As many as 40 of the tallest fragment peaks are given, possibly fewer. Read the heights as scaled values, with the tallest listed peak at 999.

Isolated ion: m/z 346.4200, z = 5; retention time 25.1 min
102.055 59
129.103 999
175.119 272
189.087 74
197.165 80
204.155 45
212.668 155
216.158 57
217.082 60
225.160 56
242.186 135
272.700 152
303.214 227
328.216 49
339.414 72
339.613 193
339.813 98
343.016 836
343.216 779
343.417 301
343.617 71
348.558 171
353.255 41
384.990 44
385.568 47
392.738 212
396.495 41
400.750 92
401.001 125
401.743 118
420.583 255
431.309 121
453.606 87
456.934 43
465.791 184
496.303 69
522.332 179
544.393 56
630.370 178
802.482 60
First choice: KLKVSELKEELKKR
Estimated confidence: 99%
Alternatives: n/a
PTMs: none; Elemental formula: C77H142N22O22; Calculated monoisotopic mass: 1727.0669 Da; Protein's organism: Homo sapiens; Precursor neutral mass: 1727.064 Da
Peak identities: 175.119 [y1], 303.214 [y2], 431.309 [y3], 216.158 [y3^2], 544.393 [y4], 272.700 [y4^2], 802.482 [y6], 401.743 [y6^2], 465.791 [y7^2], 522.332 [y8^2], 348.558 [y8^3], 630.370 [y10^2], 420.583 [y10^3], 453.606 [y11^3], 496.303 [y12^3], 242.186 [b2], 343.216 [b6^2], 328.216 [y5-H2O^2], 392.738 [y6-H2O^2], 225.160 [b2-NH3], 353.255 [b3-NH3], 343.016 [prec-NH3^5], 189.087 [SE-CO internal], 217.082 [SE internal], 102.055 [imm E]

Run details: Sampled organism(s): Homo sapiens. Sample details: strain: K562; material: nuclear fraction; extract: total protein; method: nanoLC-MS/MS Q Exactive Plus, data-dependent; fraction: unfractionated. The enzyme used for digestion was trypsin. Peptides were fragmented with HCD.